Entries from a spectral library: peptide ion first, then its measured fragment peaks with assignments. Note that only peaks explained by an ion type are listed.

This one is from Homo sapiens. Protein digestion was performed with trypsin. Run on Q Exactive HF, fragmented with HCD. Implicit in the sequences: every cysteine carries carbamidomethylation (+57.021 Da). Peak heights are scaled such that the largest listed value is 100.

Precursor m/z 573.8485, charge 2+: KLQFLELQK
84.0449, 13 (E-H2O immonium)
84.0814, 60 (K-NH3 immonium)
86.0970, 100 (L/I immonium)
101.0715, 14 (Q immonium)
102.0554, 7 (E immonium)
120.0812, 28 (F immonium)
129.1023, 78 (y(1)-H2O)
130.0863, 15 (y(1)-NH3)
147.1128, 28 (y(1))
275.1721, 7 (y(2))
388.2559, 8 (y(3))
759.4399, 11 (b(6))
777.4512, 11 (y(6))
872.5275, 8 (b(7))
888.4904, 9 (y(7)-NH3)
1018.5930, 9 (y(8))
How sure: 0.99

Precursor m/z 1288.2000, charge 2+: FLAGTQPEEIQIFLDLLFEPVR
212.1032, 5 (internal-TQ-H2O)
227.1024, 4 (internal-PE)
230.1145, 5 (internal-TQ)
233.1657, 8 (a(2))
261.1609, 10 (b(2))
332.1971, 3 (b(3))
356.1454, 6 (internal-PEE)
358.1729, 3 (internal-AGTQ)
371.2405, 16 (y(3))
469.2293, 3 (internal-PEEI)
472.2589, 8 (b(5)-H2O)
490.2681, 4 (b(5))
500.2897, 8 (y(4))
597.2855, 6 (internal-PEEIQ)
600.3129, 10 (b(6)-H2O)
601.3019, 5 (b(6)-NH3)
618.3216, 9 (b(6))
647.3514, 11 (y(5))
710.3696, 4 (internal-PEEIQI)
760.4367, 7 (y(6))
873.5226, 18 (y(7))
973.4698, 3 (b(9))
988.5467, 12 (y(8))
1034.5668, 4 (y(17)-H2O++)
1035.0662, 5 (y(17)-H2O++ iso1)
1101.6259, 12 (y(9))
1214.6091, 3 (b(11))
1248.7003, 31 (y(10))
1361.7870, 19 (y(11))
1489.8455, 29 (y(12))
1602.9280, 15 (y(13))
1731.9880, 9 (y(14))
1941.0513, 6 (y(16)-NH3)
1958.0630, 100 (y(16))
2069.0920, 5 (y(17)-NH3)
2086.1274, 6 (y(17))
How sure: 0.99

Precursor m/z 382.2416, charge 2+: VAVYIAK
72.0815, 64 (V immonium)
84.0815, 17 (K-NH3 immonium)
86.0971, 100 (L/I immonium)
129.1025, 19 (y(1)-H2O)
130.0867, 7 (y(1)-NH3)
136.0759, 20 (Y immonium)
143.1180, 15 (a(2))
147.1131, 13 (y(1))
171.1128, 12 (b(2))
200.1391, 2 (y(2)-H2O)
201.1236, 7 (y(2)-NH3)
218.1504, 9 (y(2))
235.1440, 2 (internal-VY-CO)
263.1396, 7 (internal-VY)
331.2356, 6 (y(3))
334.1775, 6 (internal-AVY)
376.2239, 2 (internal-VYI)
447.2607, 2 (internal-AVYI)
494.2973, 8 (y(4))
593.3672, 9 (y(5))
664.4024, 10 (y(6))
How sure: 0.99

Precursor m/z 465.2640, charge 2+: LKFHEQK
84.0450, 3 (E-H2O immonium)
84.0813, 25 (K-NH3 immonium)
86.0969, 28 (L/I immonium)
101.0713, 3 (Q immonium)
101.1077, 2 (K immonium)
102.0555, 4 (E immonium)
110.0716, 7 (H immonium)
129.1023, 100 (y(1)-H2O)
130.0866, 8 (y(1)-NH3)
147.1128, 15 (y(1))
225.1597, 2 (b(2)-NH3)
242.1865, 7 (b(2))
257.1630, 4 (y(2)-H2O)
258.1463, 6 (y(2)-NH3)
275.1720, 5 (y(2))
344.6718, 2 (y(5)++)
386.2034, 6 (y(3)-H2O)
389.2549, 3 (b(3))
400.2093, 4 (y(6)-NH3++)
404.2146, 5 (y(3))
408.7212, 12 (y(6)++)
414.1764, 7 (internal-FHE)
541.2747, 9 (y(4))
655.3589, 3 (b(5))
670.3336, 3 (y(5)-H2O)
671.3188, 3 (y(5)-NH3)
688.3408, 33 (y(5))
783.4240, 2 (b(6))
816.4328, 5 (y(6))
How sure: 0.99

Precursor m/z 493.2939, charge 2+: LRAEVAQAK
72.0815, 39 (V immonium)
84.0449, 23 (E-H2O immonium)
84.0813, 36 (K-NH3 immonium)
86.0969, 100 (L/I immonium)
101.0714, 26 (Q immonium)
102.0553, 7 (E immonium)
129.1024, 50 (y(1)-H2O)
130.0864, 26 (y(1)-NH3)
147.1129, 49 (y(1))
200.1392, 12 (y(2)-H2O)
218.1501, 18 (y(2))
320.6934, 7 (b(6)++)
470.2715, 11 (b(4))
484.7820, 6 (precursor-NH3++)
569.3356, 13 (b(5))
640.3804, 26 (b(6))
716.3886, 6 (y(7))
768.4351, 29 (b(7))
811.4830, 14 (a(8))
839.4720, 13 (b(8))
How sure: 0.99

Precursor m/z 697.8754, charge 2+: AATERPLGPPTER
102.0552, 10 (E immonium)
112.0873, 8 (R-NH3 immonium)
115.0870, 13 (a(2))
143.0816, 8 (b(2))
175.1194, 100 (y(1))
231.0974, 8 (internal-TE)
244.1297, 10 (b(3))
365.2193, 13 (internal-PLGP)
511.7908, 37 (y(9)++)
529.2731, 40 (b(5))
599.3120, 20 (y(5))
618.3170, 7 (y(11)-NH3++)
639.3151, 8 (y(6)-NH3)
656.3409, 18 (y(6))
688.8704, 32 (precursor-H2O++)
739.4116, 12 (b(7))
796.4373, 26 (b(8))
866.4755, 100 (y(8))
1005.5500, 9 (y(9)-NH3)
1091.5896, 10 (b(11))
1192.6292, 11 (a(12))
1220.6317, 44 (b(12))
1235.6395, 8 (y(11)-NH3)
How sure: 0.99